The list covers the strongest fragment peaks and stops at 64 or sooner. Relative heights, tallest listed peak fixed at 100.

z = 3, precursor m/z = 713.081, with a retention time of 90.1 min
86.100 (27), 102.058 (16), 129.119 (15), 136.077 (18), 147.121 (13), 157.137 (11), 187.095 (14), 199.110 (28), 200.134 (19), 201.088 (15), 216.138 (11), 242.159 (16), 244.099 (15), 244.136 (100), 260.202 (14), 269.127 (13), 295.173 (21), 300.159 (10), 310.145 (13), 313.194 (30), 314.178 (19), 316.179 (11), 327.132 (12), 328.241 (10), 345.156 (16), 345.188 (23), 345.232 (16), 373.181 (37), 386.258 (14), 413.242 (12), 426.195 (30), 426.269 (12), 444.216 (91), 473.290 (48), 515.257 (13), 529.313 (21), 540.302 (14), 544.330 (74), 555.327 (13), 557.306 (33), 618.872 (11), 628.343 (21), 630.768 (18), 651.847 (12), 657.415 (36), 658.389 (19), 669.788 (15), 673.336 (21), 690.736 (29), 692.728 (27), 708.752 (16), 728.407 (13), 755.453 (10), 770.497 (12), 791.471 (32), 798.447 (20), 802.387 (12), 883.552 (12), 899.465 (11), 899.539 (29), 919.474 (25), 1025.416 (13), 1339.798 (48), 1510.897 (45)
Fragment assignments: 244.136 (b3), 444.216 (b5), 544.330 (y5), 473.290 (y4), 1339.798 (y12), 373.181 (b4), 657.415 (y6), 557.306 (b6), 426.195 (b5-18), 313.194 (int PSK), 899.539 (y8), 86.100 (L/I immonium), 345.188 (a4), 529.313 (a6), 628.343 (b7), 798.447 (b9), 314.178 (int EAI), 242.159 (int IAG), 102.058 (E immonium), 345.232 (y3), 129.119 (R immonium), 201.088 (int EA), 770.497 (y7), 413.242 (int VEAI), 216.138 (a3), 755.453 (y14^2), 300.159 (int VEA)
ID: SGVEAIAGLPSKQELLAQVAR - 0.99
Cleavages seen: 12 of 20; Order not shown by the fragments: S1-V3, G8-L9, P10-Q13, V19-R21

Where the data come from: Proteins were proteolysed with trypsin. Instrument for these spectra: Q Exactive.